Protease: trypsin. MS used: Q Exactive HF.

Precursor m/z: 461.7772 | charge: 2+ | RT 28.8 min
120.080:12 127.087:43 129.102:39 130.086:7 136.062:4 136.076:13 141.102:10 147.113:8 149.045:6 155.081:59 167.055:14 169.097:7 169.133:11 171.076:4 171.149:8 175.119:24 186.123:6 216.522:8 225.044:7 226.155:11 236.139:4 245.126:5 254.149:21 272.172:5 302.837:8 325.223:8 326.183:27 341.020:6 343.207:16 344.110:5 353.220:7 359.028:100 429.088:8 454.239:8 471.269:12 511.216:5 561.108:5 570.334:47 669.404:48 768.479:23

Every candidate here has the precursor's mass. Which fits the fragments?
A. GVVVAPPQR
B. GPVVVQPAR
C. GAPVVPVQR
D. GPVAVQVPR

Candidate B: GPVVVQPAR.

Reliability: 99%
Annotated peaks: 127.09 a2, 141.10 PA-CO internal, 155.08 b2, 169.10 PA internal, 175.12 y1, 226.16 a3, 236.14 y4++, 254.15 b3, 325.22 a4, 326.18 y3-NH3, 343.21 y3, 353.22 b4, 454.24 y4-NH3, 471.27 y4, 570.33 y5, 669.40 y6, 768.48 y7